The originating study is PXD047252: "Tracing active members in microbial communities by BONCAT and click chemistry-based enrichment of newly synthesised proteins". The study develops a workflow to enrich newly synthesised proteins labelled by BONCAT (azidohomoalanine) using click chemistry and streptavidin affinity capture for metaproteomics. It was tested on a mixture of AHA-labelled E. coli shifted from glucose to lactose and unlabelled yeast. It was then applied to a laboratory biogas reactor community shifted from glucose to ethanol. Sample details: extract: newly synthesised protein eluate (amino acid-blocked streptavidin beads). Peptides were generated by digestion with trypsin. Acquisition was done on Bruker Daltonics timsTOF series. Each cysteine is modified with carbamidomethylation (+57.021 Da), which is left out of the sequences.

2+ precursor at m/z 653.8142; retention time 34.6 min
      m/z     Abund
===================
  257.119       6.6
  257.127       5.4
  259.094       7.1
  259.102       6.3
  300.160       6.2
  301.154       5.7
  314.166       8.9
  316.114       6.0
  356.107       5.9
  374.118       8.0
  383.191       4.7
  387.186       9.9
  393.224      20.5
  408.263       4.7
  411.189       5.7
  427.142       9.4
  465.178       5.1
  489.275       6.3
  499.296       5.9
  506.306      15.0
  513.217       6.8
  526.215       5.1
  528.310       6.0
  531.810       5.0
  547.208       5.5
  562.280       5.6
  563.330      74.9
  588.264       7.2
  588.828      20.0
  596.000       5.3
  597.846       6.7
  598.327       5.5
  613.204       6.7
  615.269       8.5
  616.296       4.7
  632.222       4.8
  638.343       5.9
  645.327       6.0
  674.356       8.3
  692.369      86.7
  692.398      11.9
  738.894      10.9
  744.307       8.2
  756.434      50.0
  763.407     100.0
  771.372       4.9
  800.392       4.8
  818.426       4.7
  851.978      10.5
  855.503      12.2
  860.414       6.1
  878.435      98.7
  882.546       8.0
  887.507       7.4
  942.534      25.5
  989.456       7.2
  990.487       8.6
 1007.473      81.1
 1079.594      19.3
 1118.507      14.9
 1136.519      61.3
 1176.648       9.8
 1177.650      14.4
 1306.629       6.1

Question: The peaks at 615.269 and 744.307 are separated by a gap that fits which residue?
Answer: The gap is 129.038, which matches glutamate (E), residue mass 129.043.

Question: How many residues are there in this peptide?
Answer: Length: 12 residues.

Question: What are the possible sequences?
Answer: GLEEDAEGLRAF
Probability: 0.99

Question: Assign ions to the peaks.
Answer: 259.094: int(EE) | 300.160: b3+ | 316.114: int(EDA) | 356.107: int(EED-H2O) | 374.118: int(EED) | 393.224: y3+ | 411.189: b4-H2O+ | 489.275: y4-NH3+ | 506.306: y4+ | 526.215: b5-H2O+ | 562.280: b11-H2O++ | 563.330: y5+ | 615.269: b6+ | 616.296: y11-H2O++ | 674.356: y6-H2O+ | 692.369: y6+ | 744.307: b7+ | 763.407: y7+ | 860.414: y8-H2O+ | 878.435: y8+ | 989.456: y9-H2O+ | 1007.473: y9+ | 1118.507: y10-H2O+ | 1136.519: y10+ | 1306.629: parent+

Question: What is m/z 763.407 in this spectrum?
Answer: Ion: y7+. m/z: 763.407. Corresponds to the last 7 residues (AEGLRAF), charge 1+.

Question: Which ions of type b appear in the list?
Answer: b3, b6 and b7.

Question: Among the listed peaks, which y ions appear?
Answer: y3, y4, y5, y6, y7, y8, y9 and y10.

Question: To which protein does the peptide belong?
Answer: Aspartate aminotransferase (aspC, P00509, Escherichia coli), residues 220 to 231.